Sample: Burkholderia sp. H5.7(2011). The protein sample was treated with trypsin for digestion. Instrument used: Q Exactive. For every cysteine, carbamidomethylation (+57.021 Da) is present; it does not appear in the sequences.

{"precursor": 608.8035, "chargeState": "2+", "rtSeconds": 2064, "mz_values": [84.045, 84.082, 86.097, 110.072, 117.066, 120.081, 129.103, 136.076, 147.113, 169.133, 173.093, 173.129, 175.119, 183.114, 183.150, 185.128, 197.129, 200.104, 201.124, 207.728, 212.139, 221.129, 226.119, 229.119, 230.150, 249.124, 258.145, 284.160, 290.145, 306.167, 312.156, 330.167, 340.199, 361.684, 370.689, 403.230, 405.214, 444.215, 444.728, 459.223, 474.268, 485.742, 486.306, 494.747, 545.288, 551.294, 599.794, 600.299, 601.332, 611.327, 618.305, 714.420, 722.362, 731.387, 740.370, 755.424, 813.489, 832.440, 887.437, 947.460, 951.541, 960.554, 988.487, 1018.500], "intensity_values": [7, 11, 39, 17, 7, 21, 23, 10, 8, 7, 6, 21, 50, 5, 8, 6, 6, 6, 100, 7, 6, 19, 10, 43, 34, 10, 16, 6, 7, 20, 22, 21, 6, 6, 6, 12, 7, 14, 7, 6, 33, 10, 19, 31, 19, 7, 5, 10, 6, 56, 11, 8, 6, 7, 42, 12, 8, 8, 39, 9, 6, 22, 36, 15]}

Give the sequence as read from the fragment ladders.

For precursor m/z 608.8035 and charge 2+: neutral mass 1215.592 Da.

y ions: C-terminus first, starting mass water plus a proton (19.018):
y1 175.119: +156.101 = R
y2 290.145: +115.026 = D
y3 403.230: +113.085 = L/I
y4 474.268: +71.038 = A
y5 611.327: +137.059 = H
y6 740.370: +129.043 = E
y7 887.437: +147.067 = F
y8 988.487: +101.050 = T
How far from the last y ion to MH+? 228.11 = a gap that could be D + L/I, or E + V, or M + P

b series (read from the N-terminus; start 1.007, a proton):
b2 229.119: +228.112 = a gap that could be D + L/I, or E + V, or M + P
b3 330.167: +101.048 = T

So far the sequence reads [228.112]TFEHALDR, with masses in place of the unread parts. L is written for L/I.

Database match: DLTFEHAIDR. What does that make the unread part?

- DL: calculated 228.111, observed 228.112
Peptide mass: 1215.588 Da (calculated).

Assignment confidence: very strong, 99%
Annotated peaks:
201.124: a2
611.327: y5
175.119: y1
229.119: b2
740.370: y6
887.437: y7
86.097: imm. L/I
988.487: y8
474.268: y4
494.747: y8²⁺
312.156: b3-H2O
330.167: b3
120.081: imm. F
306.167: y5²⁺
221.129: internal TF-CO
110.072: imm. H
403.230: y3
249.124: internal TF
485.742: y8-H2O²⁺
551.294: y9²⁺
290.145: y2
84.045: imm. E-H2O
459.223: b4-H2O
370.689: y6²⁺
185.128: internal AI
722.362: y6-H2O
361.684: y6-H2O²⁺
599.794: p-H2O²⁺